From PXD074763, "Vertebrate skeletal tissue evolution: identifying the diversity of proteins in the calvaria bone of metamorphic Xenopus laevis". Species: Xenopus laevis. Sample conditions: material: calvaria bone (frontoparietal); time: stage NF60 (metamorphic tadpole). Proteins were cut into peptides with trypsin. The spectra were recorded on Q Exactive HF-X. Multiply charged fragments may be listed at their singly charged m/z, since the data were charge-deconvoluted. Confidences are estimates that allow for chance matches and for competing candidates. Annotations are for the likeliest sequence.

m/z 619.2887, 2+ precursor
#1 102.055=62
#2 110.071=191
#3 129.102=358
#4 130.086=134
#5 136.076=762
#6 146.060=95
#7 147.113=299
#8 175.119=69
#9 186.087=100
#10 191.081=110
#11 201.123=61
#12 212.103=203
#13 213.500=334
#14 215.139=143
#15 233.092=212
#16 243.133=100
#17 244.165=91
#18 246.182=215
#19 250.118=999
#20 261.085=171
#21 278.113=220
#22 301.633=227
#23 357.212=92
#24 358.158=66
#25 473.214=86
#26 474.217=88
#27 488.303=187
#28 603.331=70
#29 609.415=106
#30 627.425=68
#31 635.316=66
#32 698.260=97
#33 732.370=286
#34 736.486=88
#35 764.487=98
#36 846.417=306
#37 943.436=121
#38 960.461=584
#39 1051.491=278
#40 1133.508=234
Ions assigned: 147.11 [y1 +K] | 246.18 [y2 +V] | 488.30 [y4 +LE] | 603.33 [y5 +D] | 732.37 [y6 +E] | 846.42 [y7 +N] | 960.46 [y8 +N] | 278.11 [b2 +NY] | 129.10 [y1-H2O] | 130.09 [y1-NH3] | 357.21 [y3-H2O] | 943.44 [y8-NH3] | 261.09 [b2-NH3] | 250.12 [a2] | 215.14 [internal LE-CO] | 243.13 [internal LE] | 358.16 [internal EDL] | 102.06 [imm(E)] | 136.08 [imm(Y)]
Assignment: NYNNEDLEVK
Confidence in the match: confident, 99%
Modified residues: none
Calculated monoisotopic mass: 1236.5622 Da
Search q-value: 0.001
Observed mass: 1236.563 Da
Residues the ladder does not order: N1-Y2, L7-E8